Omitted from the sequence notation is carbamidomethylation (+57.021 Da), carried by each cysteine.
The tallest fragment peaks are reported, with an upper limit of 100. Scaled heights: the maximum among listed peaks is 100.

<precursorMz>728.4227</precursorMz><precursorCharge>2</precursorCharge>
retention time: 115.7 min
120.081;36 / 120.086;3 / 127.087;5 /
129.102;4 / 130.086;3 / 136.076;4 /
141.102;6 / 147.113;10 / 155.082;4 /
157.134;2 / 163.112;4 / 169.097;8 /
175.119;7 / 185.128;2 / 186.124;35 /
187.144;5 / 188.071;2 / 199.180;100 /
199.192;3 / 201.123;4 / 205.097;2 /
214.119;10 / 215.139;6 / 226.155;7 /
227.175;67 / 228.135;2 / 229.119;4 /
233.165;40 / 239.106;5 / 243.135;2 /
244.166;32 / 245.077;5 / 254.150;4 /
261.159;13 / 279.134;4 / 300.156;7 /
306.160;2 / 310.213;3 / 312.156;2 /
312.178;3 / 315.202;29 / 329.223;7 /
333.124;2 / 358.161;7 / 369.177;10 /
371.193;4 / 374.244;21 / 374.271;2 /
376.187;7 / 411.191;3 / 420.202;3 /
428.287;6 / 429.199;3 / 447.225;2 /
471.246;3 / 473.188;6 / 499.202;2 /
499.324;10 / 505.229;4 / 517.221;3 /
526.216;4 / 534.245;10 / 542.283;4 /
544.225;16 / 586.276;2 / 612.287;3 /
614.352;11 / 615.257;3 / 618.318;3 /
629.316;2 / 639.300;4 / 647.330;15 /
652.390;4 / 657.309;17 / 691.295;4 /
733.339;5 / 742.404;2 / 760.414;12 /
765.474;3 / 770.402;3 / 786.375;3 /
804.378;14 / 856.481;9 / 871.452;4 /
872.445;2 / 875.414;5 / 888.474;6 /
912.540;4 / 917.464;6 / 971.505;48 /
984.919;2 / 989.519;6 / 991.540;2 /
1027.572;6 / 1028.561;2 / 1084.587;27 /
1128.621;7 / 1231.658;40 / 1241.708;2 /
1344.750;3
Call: LTITDFINILHR, probability 70%
Marked peaks: 175.12 -> y1 | 312.18 -> y2 | 652.39 -> y5 | 765.47 -> y6 | 912.54 -> y7 | 1027.57 -> y8 | 1128.62 -> y9 | 1241.71 -> y10 | 215.14 -> b2 | 310.21 -> b3-18 | 187.14 -> a2 | 120.08 -> imm(F)

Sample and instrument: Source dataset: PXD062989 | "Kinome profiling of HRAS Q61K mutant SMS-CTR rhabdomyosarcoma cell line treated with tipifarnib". Organism: Homo sapiens. Recorded for this sample: strain: SMS-CTR; material: rhabdomyosarcoma cell line; genotype: HRAS Q61K mutant; extract: multiplexed kinase inhibitor bead enrichment. Protein digestion was performed with trypsin. Which instrument and fragmentation? Q Exactive HF and HCD.